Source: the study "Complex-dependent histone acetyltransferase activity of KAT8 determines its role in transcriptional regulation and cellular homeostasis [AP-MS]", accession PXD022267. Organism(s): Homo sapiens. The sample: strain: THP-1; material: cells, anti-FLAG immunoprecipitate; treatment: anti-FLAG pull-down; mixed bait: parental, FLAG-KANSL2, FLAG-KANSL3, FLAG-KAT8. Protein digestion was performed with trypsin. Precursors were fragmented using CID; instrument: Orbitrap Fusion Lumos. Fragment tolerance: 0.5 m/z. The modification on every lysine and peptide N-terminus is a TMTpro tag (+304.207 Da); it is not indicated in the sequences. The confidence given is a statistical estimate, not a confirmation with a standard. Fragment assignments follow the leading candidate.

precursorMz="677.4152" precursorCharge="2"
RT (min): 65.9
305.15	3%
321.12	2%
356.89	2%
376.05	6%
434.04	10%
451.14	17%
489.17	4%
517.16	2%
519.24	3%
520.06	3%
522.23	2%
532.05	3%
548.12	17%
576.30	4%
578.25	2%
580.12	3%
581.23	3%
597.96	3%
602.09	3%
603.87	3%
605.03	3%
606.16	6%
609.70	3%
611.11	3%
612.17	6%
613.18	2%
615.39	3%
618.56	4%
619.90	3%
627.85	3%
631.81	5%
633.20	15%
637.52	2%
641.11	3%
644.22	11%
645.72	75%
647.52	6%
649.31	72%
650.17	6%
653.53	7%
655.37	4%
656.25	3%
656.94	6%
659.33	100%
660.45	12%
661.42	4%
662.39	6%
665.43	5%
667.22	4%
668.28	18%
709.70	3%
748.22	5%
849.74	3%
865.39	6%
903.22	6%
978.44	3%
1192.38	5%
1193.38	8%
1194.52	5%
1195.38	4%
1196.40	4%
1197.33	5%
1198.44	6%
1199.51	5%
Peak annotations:
- y3, 649.31
- parent-H2O(2+), 668.28
- y2 or a3, 548.12
- y1, 451.14
- y1-NH3, 434.04
- y3 M+1, 650.17
- b6, 903.22
- b3, 576.30
- b2, 519.24
Best hit: TLGETPK (55%)